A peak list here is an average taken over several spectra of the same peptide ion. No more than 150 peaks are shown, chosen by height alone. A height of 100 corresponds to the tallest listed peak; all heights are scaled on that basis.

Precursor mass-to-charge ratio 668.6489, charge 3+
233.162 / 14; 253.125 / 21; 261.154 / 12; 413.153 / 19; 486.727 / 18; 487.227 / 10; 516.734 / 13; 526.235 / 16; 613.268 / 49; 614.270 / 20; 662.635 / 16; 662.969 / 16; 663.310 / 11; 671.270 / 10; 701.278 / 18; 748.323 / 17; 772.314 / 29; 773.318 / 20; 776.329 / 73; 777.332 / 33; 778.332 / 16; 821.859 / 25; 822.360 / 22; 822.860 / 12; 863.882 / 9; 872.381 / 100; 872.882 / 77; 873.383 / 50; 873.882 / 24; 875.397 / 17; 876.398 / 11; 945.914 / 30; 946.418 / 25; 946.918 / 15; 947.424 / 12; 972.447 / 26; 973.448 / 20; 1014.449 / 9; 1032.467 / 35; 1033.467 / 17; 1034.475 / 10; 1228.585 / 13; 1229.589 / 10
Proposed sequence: LFTFEGHEAPVYSIC(cam)PH, firm, 99%
Calculated mass: 2002.9247 Da
Matched peaks: 253.125 [y2 +PH], 413.153 [y3 +C(cam)], 526.235 [y4 +I], 613.268 [y5 +S], 776.329 [y6 +Y], 875.397 [y7 +V], 972.447 [y8 +P], 486.727 [y8^2+], 748.323 [y13^2+], 821.859 [y14^2+ +F], 872.381 [y15^2+ +T], 945.914 [y16^2+ +F], 261.154 [b2 +LF], 1032.467 [b9], 516.734 [b9^2+], 1228.585 [b11 +PV], 1014.449 [b9-18], 233.162 [a2], 662.635 [precursor-18^3+], 487.227 [y8^2+ isotope], 614.270 [y5 isotope], 662.969 [precursor-18^3+ isotope], 663.310 [precursor-18^3+ 2nd isotope], 777.332 [y6 isotope], 778.332 [y6 2nd isotope], 822.360 [y14^2+ isotope], 822.860 [y14^2+ 2nd isotope], 872.882 [y15^2+ isotope], 873.383 [y15^2+ 2nd isotope], 873.882 [y15^2+ 3rd isotope], 876.398 [y7 isotope], 946.418 [y16^2+ isotope], 946.918 [y16^2+ 2nd isotope], 947.424 [y16^2+ 3rd isotope], 973.448 [y8 isotope], 1033.467 [b9 isotope], 1034.475 [b9 2nd isotope], 1229.589 [b11 isotope]

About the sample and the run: Material from Zea mays was analysed. Fragmented using CID.